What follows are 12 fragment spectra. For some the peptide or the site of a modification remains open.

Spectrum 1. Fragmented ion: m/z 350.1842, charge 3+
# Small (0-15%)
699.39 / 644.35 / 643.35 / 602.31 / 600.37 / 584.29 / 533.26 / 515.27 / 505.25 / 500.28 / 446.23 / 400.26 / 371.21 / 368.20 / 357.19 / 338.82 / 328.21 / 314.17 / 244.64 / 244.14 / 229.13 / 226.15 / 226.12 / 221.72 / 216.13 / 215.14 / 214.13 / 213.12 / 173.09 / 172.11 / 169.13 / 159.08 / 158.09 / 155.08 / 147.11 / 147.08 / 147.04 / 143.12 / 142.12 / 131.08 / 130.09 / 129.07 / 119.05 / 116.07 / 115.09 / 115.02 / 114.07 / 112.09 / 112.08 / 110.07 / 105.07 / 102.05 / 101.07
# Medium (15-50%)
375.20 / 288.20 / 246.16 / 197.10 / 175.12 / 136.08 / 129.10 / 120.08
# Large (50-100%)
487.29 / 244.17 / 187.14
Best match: GRPGFSAEAR with an M+1 precursor [high]
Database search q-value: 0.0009 | Measured neutral mass: 1047.531 Da (M+1 peak) | Stretches of unproven order: G1-R2, P3-G4
Peak assignments:
102.05 → immonium E
112.09 → immonium R-NH3
120.08 → immonium F
158.09 → y1-NH3
175.12 → y1
197.10 → b2-NH3
214.13 → b2
229.13 → y2-NH3
246.16 → y2
357.19 → y3-H2O
368.20 → b4
375.20 → y3
446.23 → y4
515.27 → b5
533.26 → y5
584.29 → b6-H2O
602.31 → b6

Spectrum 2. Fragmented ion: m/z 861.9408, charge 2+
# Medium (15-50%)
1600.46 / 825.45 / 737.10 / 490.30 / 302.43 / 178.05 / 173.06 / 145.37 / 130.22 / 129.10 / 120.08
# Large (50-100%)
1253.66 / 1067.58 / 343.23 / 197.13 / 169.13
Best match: DGSPIWLEATYFPVK [fairly high]
Measured neutral mass: 1721.867 Da | Stretches of unproven order: D1-G2, S3-I5, L7-E8, A9-Y11, P13-K15
Peak assignments:
120.08 → immonium F
129.10 → y1-H2O
169.13 → PV-CO internal
173.06 → b2
197.13 → PV internal
343.23 → y3
490.30 → y4
825.45 → y7
1067.58 → y9
1253.66 → y10

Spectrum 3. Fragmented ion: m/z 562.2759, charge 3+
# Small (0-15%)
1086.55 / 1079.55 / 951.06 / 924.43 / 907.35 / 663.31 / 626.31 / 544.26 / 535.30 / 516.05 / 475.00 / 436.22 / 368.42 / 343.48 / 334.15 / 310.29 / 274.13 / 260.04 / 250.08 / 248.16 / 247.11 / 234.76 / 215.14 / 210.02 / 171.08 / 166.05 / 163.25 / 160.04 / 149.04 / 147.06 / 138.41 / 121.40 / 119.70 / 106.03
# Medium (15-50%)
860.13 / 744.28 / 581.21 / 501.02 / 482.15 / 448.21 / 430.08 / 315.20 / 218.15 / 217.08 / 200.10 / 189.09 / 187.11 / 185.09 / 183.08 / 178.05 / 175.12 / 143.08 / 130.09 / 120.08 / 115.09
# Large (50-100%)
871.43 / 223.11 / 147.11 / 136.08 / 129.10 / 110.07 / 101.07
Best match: AAQYTAAHPGE[Methyl]VC[Carbamidomethyl]PAK [very low]
Measured neutral mass: 1683.806 Da
Peak assignments:
101.07 → immonium Q
110.07 → immonium H
115.09 → a2
129.10 → y1-H2O
130.09 → y1-NH3
136.08 → immonium Y
143.08 → b2
147.11 → y1
218.15 → y2
315.20 → y3
436.22 → y8^2+
626.31 → y12^2+
871.43 → y8

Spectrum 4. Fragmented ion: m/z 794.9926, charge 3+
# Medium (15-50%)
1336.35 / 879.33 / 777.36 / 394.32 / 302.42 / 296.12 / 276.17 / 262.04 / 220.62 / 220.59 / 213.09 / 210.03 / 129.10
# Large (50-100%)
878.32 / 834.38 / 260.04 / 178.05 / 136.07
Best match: SKGSAC[Carbamidomethyl]DGDPDTGDGQGNC[Carbamidomethyl]NLTR with an M+1 precursor [low]
Measured neutral mass: 2381.956 Da (M+1 peak)
Peak assignments:
276.17 → y2
777.36 → y6
834.38 → y7
878.32 → b9

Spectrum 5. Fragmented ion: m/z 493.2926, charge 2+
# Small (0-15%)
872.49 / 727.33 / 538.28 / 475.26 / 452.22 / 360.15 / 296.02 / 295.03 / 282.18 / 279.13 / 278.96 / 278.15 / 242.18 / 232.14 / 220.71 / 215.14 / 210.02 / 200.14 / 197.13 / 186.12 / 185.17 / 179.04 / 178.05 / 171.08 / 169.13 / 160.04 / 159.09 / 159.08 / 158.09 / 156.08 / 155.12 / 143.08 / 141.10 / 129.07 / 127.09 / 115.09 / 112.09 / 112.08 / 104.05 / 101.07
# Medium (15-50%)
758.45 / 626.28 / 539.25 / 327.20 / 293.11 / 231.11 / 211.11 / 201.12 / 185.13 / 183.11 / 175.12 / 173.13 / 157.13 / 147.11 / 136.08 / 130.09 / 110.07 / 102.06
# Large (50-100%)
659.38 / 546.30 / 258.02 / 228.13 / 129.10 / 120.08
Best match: LNVIAK[Formyl]SGR [fairly high]
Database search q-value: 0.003 | Measured neutral mass: 984.571 Da | Stretches of unproven order: K6-S7
Peak assignments:
112.09 → immonium R-NH3
158.09 → y1-NH3
175.12 → y1
200.14 → a2
211.11 → b2-NH3
228.13 → b2
232.14 → y2
327.20 → b3
475.26 → y4
546.30 → y5
659.38 → y6
758.45 → y7
872.49 → y8

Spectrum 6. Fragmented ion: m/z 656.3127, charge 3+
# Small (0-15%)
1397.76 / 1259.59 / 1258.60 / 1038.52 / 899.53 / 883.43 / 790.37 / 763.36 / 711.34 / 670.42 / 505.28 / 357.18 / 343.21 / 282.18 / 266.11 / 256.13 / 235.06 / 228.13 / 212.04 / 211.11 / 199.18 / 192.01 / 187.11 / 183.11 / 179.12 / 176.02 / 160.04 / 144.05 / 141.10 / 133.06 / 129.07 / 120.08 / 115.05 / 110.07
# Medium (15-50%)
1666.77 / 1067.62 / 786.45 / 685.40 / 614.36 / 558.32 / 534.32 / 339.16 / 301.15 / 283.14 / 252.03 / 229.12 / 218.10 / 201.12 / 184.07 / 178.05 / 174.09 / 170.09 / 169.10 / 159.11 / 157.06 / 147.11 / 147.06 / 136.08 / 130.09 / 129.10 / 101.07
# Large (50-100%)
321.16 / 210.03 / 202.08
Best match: NSVSGTYGYFKEEALC[Propionamide]K [fairly high]
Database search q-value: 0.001 | Measured neutral mass: 1965.916 Da | Stretches of unproven order: N1-S2, G5-T6, G8-Y9, F10-K11, A14-L15
Peak assignments:
120.08 → immonium F
129.10 → y1-H2O
130.09 → y1-NH3
136.08 → immonium Y
147.11 → y1
174.09 → a2
184.07 → b2-H2O
202.08 → b2
283.14 → b3-H2O
301.15 → b3
321.16 → y2
505.28 → y4
711.34 → y11^2+
763.36 → y6
790.37 → y13^2+
883.43 → y15^2+
1038.52 → y8
1258.60 → y10
1666.77 → y14

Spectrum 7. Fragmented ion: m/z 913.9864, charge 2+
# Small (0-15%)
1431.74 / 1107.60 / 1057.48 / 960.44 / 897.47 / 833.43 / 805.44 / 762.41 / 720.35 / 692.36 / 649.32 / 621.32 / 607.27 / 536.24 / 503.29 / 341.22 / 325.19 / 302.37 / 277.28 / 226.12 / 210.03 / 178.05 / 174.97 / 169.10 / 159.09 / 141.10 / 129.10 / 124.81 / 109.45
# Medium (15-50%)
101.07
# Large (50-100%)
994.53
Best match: unknown
Measured neutral mass: 1825.958 Da

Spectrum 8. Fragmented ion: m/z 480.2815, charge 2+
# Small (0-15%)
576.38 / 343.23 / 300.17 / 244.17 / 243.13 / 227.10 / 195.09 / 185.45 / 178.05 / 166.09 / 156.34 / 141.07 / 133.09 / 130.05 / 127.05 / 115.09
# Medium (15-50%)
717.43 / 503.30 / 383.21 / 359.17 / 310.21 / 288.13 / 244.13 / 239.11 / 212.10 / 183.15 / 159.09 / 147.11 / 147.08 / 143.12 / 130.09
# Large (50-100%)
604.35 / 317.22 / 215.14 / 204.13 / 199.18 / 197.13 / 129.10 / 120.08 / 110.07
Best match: ELLTWLGK [fairly high]; LELTWIGK [very low]
Different peptides fit this precursor.
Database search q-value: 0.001 | Measured neutral mass: 958.548 Da | Stretches of unproven order: E1-L2
Peak assignments, assuming the first:
129.10 → y1-H2O
130.09 → y1-NH3
147.11 → y1
159.09 → immonium W
204.13 → y2
215.14 → a2
243.13 → b2
288.13 → TW internal
300.17 → WL internal
317.22 → y3
503.30 → y4
604.35 → y5
717.43 → y6

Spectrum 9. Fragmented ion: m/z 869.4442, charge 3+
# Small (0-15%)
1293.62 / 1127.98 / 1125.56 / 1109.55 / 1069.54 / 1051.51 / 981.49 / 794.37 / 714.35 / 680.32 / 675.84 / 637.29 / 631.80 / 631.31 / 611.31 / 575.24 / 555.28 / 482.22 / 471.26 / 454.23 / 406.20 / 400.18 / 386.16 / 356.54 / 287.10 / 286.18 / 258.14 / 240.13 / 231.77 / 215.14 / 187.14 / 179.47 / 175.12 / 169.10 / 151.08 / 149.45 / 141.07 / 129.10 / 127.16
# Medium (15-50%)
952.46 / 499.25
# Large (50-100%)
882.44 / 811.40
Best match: VN[Deamidated]GNLPTQANVSTALGSVAPPANAADR [medium]; VNGN[Deamidated]LPTQANVSTALGSVAPPANAADR [very low]
Positional isomers that this scan does not fully resolve.
Measured neutral mass: 2605.311 Da
Peak assignments, assuming the first:
169.10 → AP internal
175.12 → y1
240.13 → LGS-H2O internal
258.14 → LGS internal
286.18 → TAL internal
287.10 → N[Deamidated]GN internal
386.16 → b4
400.18 → N[Deamidated]GNL internal
406.20 → y8^2+
471.26 → a5
482.22 → b5-NH3
499.25 → b5
611.31 → y13-NH3^2+
680.32 → b7-NH3
714.35 → y7
794.37 → y8-NH3
811.40 → y8
882.44 → y9
1051.51 → y11-NH3
1109.55 → b11
1125.56 → y12

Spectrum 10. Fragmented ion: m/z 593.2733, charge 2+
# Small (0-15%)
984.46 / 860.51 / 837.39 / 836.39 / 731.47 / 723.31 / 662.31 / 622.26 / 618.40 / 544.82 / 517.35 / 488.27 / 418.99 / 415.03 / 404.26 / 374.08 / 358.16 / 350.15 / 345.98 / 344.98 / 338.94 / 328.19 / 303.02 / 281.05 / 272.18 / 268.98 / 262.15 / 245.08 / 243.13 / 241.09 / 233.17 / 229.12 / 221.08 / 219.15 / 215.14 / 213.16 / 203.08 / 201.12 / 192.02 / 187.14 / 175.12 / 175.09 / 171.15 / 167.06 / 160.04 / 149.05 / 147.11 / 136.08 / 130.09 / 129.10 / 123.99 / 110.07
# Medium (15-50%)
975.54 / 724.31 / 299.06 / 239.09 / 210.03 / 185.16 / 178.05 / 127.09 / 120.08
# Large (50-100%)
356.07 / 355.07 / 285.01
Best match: AMFITC[Propionamide]ADSR [low]
Measured neutral mass: 1184.532 Da
Peak assignments:
120.08 → immonium F
175.09 → a2
175.12 → y1
203.08 → b2
262.15 → y2
350.15 → b3
622.26 → y5
723.31 → y6
836.39 → y7

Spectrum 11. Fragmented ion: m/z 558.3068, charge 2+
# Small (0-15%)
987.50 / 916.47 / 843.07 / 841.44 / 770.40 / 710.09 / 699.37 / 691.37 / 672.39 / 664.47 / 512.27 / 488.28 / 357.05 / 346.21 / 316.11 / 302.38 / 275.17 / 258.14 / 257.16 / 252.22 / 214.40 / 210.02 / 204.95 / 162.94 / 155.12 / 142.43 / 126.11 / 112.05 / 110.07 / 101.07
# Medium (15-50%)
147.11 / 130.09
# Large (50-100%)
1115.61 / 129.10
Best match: no peptide assigned
Measured neutral mass: 1114.599 Da

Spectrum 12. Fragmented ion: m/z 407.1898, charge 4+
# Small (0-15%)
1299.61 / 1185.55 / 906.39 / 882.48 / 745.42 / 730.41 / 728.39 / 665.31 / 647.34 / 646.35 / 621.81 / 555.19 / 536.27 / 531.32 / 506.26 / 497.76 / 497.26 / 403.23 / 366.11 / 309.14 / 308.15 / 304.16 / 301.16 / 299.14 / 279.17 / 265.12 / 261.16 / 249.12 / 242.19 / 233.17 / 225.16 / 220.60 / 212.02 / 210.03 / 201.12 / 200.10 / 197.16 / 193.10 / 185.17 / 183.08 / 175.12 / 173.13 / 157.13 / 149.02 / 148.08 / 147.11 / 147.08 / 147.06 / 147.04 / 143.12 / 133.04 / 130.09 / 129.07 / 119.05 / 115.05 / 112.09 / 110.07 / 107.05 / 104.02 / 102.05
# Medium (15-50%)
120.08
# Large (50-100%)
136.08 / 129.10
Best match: YYGGC[Propionamide]EHVDKVER [medium]
Measured neutral mass: 1624.730 Da
Peak assignments:
102.05 → immonium E
110.07 → immonium H
112.09 → immonium R-NH3
115.05 → GG internal
136.08 → immonium Y
175.12 → y1
299.14 → a2
304.16 → y2
403.23 → y3
497.26 → y8-H2O^2+
506.26 → y8^2+
531.32 → y4
646.35 → y5
728.39 → y6-NH3
745.42 → y6
882.48 → y7
1299.61 → y11

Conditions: Proteolysis: trypsin. The mass spectrometer was Orbitrap Fusion. Peaks come from MaxQuant's processed lists, in which most multiply charged fragments are given as 1+.